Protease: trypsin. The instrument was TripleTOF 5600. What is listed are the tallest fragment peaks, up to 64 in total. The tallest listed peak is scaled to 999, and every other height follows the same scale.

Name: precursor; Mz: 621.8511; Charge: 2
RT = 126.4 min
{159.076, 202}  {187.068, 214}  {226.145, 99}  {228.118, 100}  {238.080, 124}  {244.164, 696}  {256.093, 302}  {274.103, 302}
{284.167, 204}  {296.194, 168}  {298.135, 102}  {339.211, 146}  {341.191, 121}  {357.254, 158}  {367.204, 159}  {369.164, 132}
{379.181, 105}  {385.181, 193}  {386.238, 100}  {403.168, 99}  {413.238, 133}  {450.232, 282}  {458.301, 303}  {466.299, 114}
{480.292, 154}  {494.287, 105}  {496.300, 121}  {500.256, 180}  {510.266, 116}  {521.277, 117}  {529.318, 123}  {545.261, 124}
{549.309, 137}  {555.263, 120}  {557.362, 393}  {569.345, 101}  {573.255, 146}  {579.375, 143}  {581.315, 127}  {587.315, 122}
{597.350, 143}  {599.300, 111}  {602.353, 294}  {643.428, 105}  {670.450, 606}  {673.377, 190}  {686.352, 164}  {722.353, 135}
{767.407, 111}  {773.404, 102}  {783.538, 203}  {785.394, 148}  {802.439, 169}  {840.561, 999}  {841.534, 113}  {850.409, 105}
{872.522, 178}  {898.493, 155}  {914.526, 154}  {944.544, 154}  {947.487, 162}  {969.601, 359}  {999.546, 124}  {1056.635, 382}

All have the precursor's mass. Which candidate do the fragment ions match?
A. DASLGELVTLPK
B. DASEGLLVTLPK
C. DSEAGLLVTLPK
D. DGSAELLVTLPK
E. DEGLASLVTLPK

DASEGLLVTLPK (B). Matched fragment ions of the b and y series: 12 for A, 14 for B, 10 for C, 9 for D and 8 for E.

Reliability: high
Peaks accounted for:
244.164 → y2
357.254 → y3
458.301 → y4
557.362 → y5
670.450 → y6
783.538 → y7
840.561 → y8
969.601 → y9
1056.635 → y10
187.068 → b2
274.103 → b3
573.255 → b6
785.394 → b8
999.546 → b10
256.093 → b3-H2O
767.407 → b8-H2O
159.076 → a2
545.261 → a6